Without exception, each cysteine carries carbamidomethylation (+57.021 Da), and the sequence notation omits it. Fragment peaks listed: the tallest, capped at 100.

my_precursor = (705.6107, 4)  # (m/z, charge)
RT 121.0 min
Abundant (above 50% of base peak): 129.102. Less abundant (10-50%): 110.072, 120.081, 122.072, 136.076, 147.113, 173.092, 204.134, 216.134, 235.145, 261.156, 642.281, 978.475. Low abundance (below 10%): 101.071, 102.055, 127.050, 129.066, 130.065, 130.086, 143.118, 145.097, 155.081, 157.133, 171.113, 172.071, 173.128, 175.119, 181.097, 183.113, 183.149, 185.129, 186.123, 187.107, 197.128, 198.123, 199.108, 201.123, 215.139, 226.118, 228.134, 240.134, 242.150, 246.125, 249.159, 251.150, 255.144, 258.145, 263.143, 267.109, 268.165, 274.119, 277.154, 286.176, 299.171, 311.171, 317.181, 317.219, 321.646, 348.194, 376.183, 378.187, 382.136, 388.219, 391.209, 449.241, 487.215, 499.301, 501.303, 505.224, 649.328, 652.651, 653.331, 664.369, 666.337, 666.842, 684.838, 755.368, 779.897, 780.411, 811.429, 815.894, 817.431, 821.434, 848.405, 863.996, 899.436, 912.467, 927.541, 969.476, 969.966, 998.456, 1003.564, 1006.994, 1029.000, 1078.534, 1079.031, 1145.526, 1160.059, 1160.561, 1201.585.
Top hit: SKTALYVTPLDRVTEFGGELHEDGGK (prob. 0.99)
Modified residues: none
Elemental formula: C124H195N33O42
Calculated mass: 2818.4137 Da
Precursor mass error: -0.0 ppm
Backbone bonds with an ion: 17 of 25
Species: Homo sapiens
Precursor neutral mass: 2818.414 Da
Fragment assignments: 102.055 -> E immonium; 110.072 -> H immonium; 120.081 -> F immonium; 129.102 -> y1-H2O; 130.086 -> y1-NH3; 136.076 -> Y immonium; 145.097 -> int(TA-CO); 147.113 -> y1; 155.081 -> int(TA-H2O); 157.133 -> int(AL-CO); 173.092 -> int(TA); 173.128 -> int(VT-CO); 183.113 -> int(VT-H2O); 185.129 -> int(AL); 186.123 -> y2-H2O; 187.107 -> y2-NH3; 198.123 -> b2-H2O; 199.108 -> b2-NH3; 201.123 -> int(VT); 204.134 -> y2; 216.134 -> b2; 242.150 -> b5-H2O^2; 249.159 -> int(LY-CO); 251.150 -> int(LH); 261.156 -> y3; 267.109 -> int(HE); 268.165 -> int(TAL-H2O); 277.154 -> int(LY); 286.176 -> int(TAL); 299.171 -> b3-H2O; 317.181 -> b3; 321.646 -> y6^2; 348.194 -> int(ALY); 376.183 -> y4; 378.187 -> y7^2; 382.136 -> int(HED); 388.219 -> b4; 449.241 -> int(TALY); 487.215 -> y5-H2O; 501.303 -> b5; 505.224 -> y5; 642.281 -> y6; 652.651 -> y18^3; 664.369 -> b6; 755.368 -> y7; 815.894 -> y15^2; 969.476 -> y18-H2O^2; 969.966 -> y18-NH3^2; 978.475 -> y18^2; 998.456 -> y10; 1029.000 -> y19^2; 1078.534 -> y20^2; 1079.031 -> y20^2 M+1; 1145.526 -> y11; 1160.059 -> y21^2; 1160.561 -> y21^2 M+1

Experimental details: The sample analysed here came from Homo sapiens. Conditions of this sample: material: peripheral blood mononuclear cells; treatment: inflammatory stimulation; extract: nuclear proteins; method: Q Exactive LC-MS/MS. The peptides come from proteins digested with trypsin. Acquired with HCD fragmentation.